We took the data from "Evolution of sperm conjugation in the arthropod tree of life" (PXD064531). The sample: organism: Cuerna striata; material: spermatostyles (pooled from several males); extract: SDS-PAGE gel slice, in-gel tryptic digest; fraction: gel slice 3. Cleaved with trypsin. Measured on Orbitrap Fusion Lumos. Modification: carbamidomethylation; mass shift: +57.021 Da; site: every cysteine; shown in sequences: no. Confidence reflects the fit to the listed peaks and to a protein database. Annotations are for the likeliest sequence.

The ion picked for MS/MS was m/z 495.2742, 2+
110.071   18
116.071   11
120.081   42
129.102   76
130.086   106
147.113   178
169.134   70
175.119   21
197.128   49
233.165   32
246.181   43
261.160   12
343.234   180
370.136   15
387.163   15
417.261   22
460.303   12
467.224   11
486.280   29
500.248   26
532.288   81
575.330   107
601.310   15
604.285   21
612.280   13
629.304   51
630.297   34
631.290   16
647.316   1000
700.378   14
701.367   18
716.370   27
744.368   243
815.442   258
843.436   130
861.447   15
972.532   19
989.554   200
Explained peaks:
  120.081 imm. F
  129.102 y1-H2O
  130.086 y1-NH3
  147.113 y1
  169.134 internal PV-CO
  197.128 internal PV
  233.165 a2
  246.181 y2
  261.160 b2
  343.234 y3
  387.163 internal RDD
  417.261 b3
  500.248 internal LRDD
  532.288 b4
  629.304 b5-H2O
  647.316 b5
  716.370 a6
  744.368 b6
  815.442 a7
  843.436 b7
Candidates, best first: {"FLRDDPVK": "secure"}
PTMs: none
Elemental formula: C45H72N12O13
Calculated mass: 988.5342 Da
Mass error: -0.3 ppm
Intensity explained: 82%
Bond coverage: 6 of 7
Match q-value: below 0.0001
Stretches of unproven order: F1-L2